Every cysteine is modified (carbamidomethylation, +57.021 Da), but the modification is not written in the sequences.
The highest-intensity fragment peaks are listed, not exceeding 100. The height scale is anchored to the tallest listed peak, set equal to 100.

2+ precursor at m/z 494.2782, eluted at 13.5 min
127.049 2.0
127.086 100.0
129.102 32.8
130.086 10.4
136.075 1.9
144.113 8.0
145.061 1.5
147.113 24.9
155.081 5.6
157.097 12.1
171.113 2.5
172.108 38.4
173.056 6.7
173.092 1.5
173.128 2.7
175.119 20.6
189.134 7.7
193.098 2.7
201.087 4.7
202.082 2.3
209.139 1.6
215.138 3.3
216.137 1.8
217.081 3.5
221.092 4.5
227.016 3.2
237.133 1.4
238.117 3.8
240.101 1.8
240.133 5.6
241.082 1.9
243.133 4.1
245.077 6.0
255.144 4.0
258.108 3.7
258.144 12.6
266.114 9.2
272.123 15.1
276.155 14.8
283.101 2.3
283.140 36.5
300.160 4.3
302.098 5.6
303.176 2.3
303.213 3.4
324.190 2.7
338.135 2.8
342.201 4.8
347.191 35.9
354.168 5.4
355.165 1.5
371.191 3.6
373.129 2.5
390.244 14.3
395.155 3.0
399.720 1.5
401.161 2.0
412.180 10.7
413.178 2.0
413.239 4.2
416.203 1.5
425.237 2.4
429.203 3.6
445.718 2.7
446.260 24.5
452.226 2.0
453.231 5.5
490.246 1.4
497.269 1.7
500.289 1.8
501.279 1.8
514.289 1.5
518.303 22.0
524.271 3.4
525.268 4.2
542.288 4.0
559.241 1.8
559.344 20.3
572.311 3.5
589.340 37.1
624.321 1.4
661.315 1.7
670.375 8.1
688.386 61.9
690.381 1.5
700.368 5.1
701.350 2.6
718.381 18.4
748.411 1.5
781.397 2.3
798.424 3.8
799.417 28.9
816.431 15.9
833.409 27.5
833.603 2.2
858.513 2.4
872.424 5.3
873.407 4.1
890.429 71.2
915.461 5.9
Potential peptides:
* K[Carbamyl]QEIVAEK (low, 50%)
* [Carbamyl]-KQEIVAEK (low, 40%)
The peaks do not settle the modification site.
Protein: Coronin-1C (CORO1C, Q9ULV4); Residues: 205-212; Organism: Homo sapiens; Measured neutral mass: 986.542 Da
Explained peaks under the best match: 129.102 [y1-H2O]; 130.086 [y1-NH3]; 144.113 [a1]; 147.113 [y1]; 258.144 [y2-H2O]; 276.155 [y2]; 283.140 [b2-NH3]; 324.190 [internal EIV-H2O]; 342.201 [internal EIV]; 347.191 [y3]; 371.191 [internal QEI]; 399.720 [y7-H2O++]; 412.180 [b3-NH3]; 413.239 [internal EIVA]; 429.203 [b3]; 446.260 [y4]; 525.268 [b4-NH3]; 542.288 [b4]; 559.344 [y5]; 670.375 [y6-H2O]; 688.386 [y6]; 799.417 [y7-NH3]

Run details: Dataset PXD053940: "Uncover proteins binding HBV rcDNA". Taxon: Homo sapiens. The sample: strain: HepG2-NTCP-K7; material: cell extract; time: 5 min; extract: streptavidin bead pull-down, urea elution. Enzyme: trypsin. Run on Orbitrap Exploris 480, fragmented with HCD.